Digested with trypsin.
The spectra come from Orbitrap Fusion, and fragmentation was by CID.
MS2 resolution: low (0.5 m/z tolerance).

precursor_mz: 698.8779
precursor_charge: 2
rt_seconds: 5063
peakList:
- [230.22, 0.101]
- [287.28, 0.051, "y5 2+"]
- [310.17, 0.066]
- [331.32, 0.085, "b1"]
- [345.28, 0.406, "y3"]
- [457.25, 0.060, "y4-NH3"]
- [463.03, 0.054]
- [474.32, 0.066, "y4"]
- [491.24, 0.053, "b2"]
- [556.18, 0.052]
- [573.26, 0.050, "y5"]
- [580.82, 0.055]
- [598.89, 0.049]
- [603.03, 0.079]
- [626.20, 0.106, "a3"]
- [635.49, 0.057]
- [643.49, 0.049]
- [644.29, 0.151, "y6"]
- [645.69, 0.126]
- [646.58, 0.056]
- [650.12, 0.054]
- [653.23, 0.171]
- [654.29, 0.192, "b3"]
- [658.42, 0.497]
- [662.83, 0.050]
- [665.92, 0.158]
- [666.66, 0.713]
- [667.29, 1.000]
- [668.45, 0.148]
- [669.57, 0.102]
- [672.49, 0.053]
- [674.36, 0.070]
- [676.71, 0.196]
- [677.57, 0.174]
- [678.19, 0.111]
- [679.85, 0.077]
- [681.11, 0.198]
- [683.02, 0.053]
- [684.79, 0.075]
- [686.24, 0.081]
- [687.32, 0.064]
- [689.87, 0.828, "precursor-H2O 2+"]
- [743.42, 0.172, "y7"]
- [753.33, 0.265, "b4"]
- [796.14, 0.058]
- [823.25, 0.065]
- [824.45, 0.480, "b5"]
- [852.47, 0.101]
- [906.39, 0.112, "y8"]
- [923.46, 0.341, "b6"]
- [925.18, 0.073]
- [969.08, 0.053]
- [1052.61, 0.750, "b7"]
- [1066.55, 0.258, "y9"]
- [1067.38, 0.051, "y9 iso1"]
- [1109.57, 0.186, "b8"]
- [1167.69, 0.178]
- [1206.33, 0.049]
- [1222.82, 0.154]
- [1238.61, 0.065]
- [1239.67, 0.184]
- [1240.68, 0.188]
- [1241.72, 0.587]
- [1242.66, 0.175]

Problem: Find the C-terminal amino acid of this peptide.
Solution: Arginine, symbol R.

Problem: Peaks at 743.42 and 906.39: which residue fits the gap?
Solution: It works out to 162.97, which fits tyrosine (Y) (residue mass 163.06).

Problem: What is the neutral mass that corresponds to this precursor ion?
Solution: Neutral mass: 1395.741 Da; formula: (m/z − 1.00728) × 2.

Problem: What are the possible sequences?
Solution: {"(+229.16)-TC(+57.02)YVAVEGLR": "99%"}

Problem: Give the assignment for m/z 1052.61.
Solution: m/z 1052.61 is due to b7, that is, the first 7 residues (TCYVAVE), charge 1+.

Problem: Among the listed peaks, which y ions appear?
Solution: y3, y4, y5, y6, y7, y8 and y9.